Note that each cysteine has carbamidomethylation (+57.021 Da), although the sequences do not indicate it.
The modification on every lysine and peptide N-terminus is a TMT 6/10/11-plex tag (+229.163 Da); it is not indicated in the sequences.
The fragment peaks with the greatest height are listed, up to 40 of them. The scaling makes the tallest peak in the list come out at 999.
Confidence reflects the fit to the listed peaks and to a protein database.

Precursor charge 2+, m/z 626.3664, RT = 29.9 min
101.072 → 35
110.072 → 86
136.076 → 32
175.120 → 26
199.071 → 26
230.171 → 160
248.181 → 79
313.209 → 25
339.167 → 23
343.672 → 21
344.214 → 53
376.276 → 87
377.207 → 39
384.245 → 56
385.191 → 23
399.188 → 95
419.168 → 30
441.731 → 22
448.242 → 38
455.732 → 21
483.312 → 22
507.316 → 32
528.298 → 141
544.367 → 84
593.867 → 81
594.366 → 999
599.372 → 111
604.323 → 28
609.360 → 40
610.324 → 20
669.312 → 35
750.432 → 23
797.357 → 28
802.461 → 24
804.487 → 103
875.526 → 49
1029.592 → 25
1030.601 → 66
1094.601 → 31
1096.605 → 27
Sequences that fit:
* M(ox)APSIMK	0.90
Modifications: oxidation on M1; Calculated monoisotopic mass: 1250.7132 Da; Precursor error: +4.0 ppm; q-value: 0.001; Organism: Rattus norvegicus; Observed mass: 1250.718 Da
Explained peaks:
- 230.171: whole tag
- 376.276: y1
- 377.207: b1
- 384.245: b2-CH4SO
- 448.242: b2
- 507.316: y2
- 594.366: precursor-CH4SO^2
- 804.487: y5
- 875.526: y6

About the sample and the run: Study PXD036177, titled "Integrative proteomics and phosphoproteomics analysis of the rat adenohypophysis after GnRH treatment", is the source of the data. The sample analysed here came from Rattus norvegicus. Protease: trypsin. Mass spectrometer Q Exactive HF, fragmentation HCD.